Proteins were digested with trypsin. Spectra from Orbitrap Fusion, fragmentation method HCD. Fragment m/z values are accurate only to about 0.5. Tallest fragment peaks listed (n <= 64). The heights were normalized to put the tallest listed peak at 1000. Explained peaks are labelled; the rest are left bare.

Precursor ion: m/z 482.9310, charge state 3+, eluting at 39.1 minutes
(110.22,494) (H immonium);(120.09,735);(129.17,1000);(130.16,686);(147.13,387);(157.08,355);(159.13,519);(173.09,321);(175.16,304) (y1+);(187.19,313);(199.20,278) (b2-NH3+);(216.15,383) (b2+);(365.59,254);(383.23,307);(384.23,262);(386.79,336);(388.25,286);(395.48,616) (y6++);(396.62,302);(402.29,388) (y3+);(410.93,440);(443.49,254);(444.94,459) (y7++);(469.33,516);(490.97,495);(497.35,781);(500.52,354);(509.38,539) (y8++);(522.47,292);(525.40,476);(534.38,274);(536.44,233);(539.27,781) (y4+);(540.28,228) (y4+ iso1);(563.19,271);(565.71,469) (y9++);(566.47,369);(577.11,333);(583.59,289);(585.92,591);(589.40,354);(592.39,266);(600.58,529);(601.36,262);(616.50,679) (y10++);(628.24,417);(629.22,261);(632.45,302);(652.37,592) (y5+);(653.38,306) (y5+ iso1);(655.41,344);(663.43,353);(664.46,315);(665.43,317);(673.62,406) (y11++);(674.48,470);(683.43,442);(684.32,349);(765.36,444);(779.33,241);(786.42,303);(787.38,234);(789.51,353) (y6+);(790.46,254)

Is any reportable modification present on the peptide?
No, none.

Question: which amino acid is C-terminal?
Arginine, symbol R.

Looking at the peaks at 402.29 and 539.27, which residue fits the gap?
The step is 136.98; histidine (H) has residue mass 137.06 and matches it.

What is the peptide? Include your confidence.
* TNTLEVHIHNLR [almost certain]

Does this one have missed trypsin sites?
Count: 0.

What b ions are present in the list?
b2.

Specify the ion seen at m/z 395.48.
m/z 395.48, ion y6++, the last 6 residues (HIHNLR), charge 2+.

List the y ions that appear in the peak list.
y1, y3, y4, y5, y6, y7, y8, y9, y10 and y11.